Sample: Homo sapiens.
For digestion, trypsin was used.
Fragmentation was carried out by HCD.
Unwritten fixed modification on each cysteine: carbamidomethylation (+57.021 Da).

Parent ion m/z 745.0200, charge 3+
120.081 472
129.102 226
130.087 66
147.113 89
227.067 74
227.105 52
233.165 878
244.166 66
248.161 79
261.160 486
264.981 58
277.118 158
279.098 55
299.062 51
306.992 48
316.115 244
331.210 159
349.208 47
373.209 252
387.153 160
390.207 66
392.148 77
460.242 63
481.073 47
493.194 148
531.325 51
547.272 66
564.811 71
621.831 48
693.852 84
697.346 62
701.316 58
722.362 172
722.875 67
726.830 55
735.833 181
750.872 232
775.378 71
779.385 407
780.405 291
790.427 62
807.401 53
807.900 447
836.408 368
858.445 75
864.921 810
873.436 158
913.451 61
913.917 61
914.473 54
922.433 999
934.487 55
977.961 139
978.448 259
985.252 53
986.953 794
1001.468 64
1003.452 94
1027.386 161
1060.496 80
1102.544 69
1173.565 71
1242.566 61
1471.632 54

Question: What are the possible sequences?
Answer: LFEDGGGGGGGSGGGGRPTLSSPEK (highly likely)

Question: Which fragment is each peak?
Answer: 120.081 imm. F, 129.102 y(1)-18, 130.087 y(1)-17, 147.113 y(1), 227.105 int(PE), 233.165 a(2), 261.160 b(2), 277.118 int(FE), 373.209 y(3), 390.207 b(3), 392.148 int(FED), 460.242 y(4), 547.272 y(5), 564.811 y(11)^2, 621.831 y(13)^2, 693.852 y(15)^2, 722.362 y(16)^2, 750.872 y(17)^2, 779.385 y(18)^2, 807.900 y(19)^2, 836.408 y(20)^2, 858.445 y(8), 864.921 y(21)^2, 913.917 y(22)-17^2, 922.433 y(22)^2, 977.961 y(23)-18^2, 978.448 y(23)-17^2, 986.953 y(23)^2, 1060.496 y(24)^2

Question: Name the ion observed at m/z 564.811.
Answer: The annotation at m/z 564.811 is y(11)^2, which stands for the last 11 residues (GGRPTLSSPEK), charge 2+.

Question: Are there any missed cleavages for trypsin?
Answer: No, none.